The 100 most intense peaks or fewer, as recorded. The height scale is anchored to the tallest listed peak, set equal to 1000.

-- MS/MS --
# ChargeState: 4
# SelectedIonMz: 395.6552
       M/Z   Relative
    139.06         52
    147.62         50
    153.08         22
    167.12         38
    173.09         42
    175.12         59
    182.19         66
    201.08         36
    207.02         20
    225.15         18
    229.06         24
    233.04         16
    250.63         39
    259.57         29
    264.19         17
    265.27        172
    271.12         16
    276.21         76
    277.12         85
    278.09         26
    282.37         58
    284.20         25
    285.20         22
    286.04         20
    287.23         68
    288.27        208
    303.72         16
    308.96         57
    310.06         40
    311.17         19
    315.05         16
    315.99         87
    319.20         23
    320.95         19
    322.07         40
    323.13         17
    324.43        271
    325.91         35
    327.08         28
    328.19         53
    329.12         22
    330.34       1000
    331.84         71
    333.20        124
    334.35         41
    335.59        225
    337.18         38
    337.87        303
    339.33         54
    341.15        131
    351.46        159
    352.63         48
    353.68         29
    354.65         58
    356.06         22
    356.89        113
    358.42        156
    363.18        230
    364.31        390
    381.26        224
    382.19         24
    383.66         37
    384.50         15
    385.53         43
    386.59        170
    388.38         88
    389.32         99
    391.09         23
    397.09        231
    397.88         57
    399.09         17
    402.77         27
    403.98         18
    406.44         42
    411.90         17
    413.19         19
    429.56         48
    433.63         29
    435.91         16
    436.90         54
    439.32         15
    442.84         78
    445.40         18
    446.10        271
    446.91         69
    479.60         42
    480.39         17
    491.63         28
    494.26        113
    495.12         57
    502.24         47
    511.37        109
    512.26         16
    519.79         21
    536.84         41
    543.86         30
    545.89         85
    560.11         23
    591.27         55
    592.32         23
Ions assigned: 175.12 = y1 | 494.26 = y4 | 381.26 = b3 | 277.12 = b2-NH3 | 364.31 = b3-NH3 | 446.10 = b7-H3PO4^2 | 382.19 = b3 iso1
Suggested sequence: RHSHS(ph)HS(ph)PMSTR (tentative); else RHS(ph)HSHS(ph)PMSTR (doubtful); else RHS(ph)HS(ph)HSPMSTR (doubtful)
These differ only in where the modification sits.

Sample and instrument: The biological material was derived from Mus musculus. Reduction/alkylation, Lys-C and trypsin digestion, C18 desalting, TiO2 phosphopeptide enrichment, LC-MS/MS on LTQ Orbitrap Elite. Conditions of this sample: strain: JAWS II; extract: TiO2 phosphopeptide enrichment. Measured on LTQ Orbitrap Elite. MS2 resolution: low (0.5 m/z tolerance).